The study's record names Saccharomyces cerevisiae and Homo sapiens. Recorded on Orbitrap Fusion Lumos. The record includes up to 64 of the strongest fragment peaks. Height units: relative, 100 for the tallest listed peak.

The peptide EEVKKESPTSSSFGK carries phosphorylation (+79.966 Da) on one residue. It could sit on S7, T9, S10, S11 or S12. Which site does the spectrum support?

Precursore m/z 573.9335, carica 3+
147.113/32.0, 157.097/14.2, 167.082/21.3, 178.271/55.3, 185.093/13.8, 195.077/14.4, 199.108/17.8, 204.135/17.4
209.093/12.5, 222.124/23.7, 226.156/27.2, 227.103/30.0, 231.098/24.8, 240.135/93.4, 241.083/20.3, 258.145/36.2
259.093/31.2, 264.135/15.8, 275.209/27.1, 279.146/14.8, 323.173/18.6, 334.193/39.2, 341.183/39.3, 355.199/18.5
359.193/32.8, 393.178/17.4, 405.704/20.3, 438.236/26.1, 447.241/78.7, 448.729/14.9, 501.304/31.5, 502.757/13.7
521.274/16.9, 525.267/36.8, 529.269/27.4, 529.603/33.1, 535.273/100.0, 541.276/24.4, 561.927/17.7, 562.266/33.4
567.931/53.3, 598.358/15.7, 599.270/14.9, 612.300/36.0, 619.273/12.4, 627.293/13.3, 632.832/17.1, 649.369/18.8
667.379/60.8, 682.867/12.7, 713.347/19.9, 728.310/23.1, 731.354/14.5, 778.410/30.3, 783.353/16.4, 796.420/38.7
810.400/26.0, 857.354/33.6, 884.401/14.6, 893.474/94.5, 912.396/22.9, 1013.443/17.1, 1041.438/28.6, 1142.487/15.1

Answer: S7 (EEVKKES[Phospho]PTSSSFGK). The evidence from y8++ at 405.704, y7 at 713.347 and y8 at 810.400 fits S7 and not T9. The ions y8++ at 405.704, y6 at 612.300 and y8 at 810.400 fit S7 and not S10. Putting the modification on S7 matches y5 at 525.267, y6 at 612.300 and y8 at 810.400; putting it on S11 does not.

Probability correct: 0.99
Peak labels: 147.113 = y1, 204.135 = y2, 231.098 = a2, 241.083 = b2-H2O, 259.093 = b2, 405.704 = y8++, 438.236 = y4, 525.267 = y5, 541.276 = precursor-H3PO4+++, 567.931 = precursor-H2O+++, 612.300 = y6, 632.832 = y12-H3PO4++, 713.347 = y7, 731.354 = y13++, 810.400 = y8